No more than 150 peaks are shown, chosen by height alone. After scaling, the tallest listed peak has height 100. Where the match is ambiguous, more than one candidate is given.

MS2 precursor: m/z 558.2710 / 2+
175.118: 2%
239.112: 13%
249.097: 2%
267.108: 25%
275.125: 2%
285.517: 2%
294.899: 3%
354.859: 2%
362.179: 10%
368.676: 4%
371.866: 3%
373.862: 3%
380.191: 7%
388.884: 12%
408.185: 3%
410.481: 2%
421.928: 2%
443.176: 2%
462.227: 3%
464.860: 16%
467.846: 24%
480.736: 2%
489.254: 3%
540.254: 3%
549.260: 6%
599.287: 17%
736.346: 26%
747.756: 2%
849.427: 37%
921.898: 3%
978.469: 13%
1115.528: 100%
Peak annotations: y1 +R at 175.118, y4 +TGE at 462.227, y5 +H at 599.287, y6 +H at 736.346, y6^2 at 368.676, y7 +I at 849.427, y8 +E at 978.469, b2 +HE at 267.108, b3 +I at 380.191, y8-H2O^2 at 480.736, b2-H2O at 249.097, b3-H2O at 362.179, a2 at 239.112, p-H2O^2 at 549.260, p at 1115.528, HH internal at 275.125, IHHT internal at 489.254
Possible peptides: {"HEIHHTGER": "99%"}
Calculated monoisotopic mass: 1114.5268 Da | Precursor error: +0.6 ppm | Explained intensity: 77% | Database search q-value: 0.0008 | Protein: Transcriptional regulator Kaiso (ZBTB33, Q86T24) | Observed mass: 1114.527 Da | Residues the ladder does not order: T6-E8

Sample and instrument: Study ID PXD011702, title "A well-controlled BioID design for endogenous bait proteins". The sample is from Homo sapiens. Sample details: strain: HCT116; material: cells; treatment: doxorubicin and biotin; dose: doxorubicin 1 µM; biotin 50 µM; time: 24 h; medium: McCoy's 5A with dialyzed FBS; extract: streptavidin enrichment of biotinylated proteins. Digestion: trypsin. Acquisition was done on Q Exactive. Peaks come from MaxQuant's processed lists, in which most multiply charged fragments are given as 1+.